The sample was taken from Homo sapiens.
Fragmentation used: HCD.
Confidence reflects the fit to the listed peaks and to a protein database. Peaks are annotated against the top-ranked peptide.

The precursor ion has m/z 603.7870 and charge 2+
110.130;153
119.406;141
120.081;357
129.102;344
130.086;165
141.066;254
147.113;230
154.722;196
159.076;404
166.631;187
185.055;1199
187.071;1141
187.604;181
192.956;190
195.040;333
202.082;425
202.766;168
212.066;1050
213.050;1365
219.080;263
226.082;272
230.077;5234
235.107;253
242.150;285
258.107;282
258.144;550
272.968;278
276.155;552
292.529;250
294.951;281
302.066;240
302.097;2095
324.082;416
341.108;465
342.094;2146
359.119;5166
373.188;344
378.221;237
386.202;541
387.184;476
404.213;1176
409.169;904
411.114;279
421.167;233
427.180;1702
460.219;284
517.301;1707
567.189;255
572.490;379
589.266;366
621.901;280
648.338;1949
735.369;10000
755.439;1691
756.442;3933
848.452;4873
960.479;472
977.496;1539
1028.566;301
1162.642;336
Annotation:
735.369 → y6
230.077 → b2
359.119 → b3
848.452 → y7
342.094 → b3-NH3
648.338 → y5
517.301 → y4
977.496 → y8
213.050 → b2-NH3
404.213 → y3
212.066 → b2-H2O
276.155 → y2
258.144 → y2-H2O
386.202 → y3-H2O
387.184 → y3-NH3
341.108 → b3-H2O
202.082 → a2
129.102 → y1-H2O
373.188 → int. MLQ
242.150 → int. LQ
460.219 → int. SMLQ
258.107 → int. QE
219.080 → int. SM
147.113 → y1
130.086 → y1-NH3
Best candidate: DNEISMLQEK, very high, 99%
Mods: none
Monoisotopic mass: 1205.5598 Da
Error: -0.3 ppm
Backbone bonds with an ion: 8 of 9
Residues the ladder does not order: D1-N2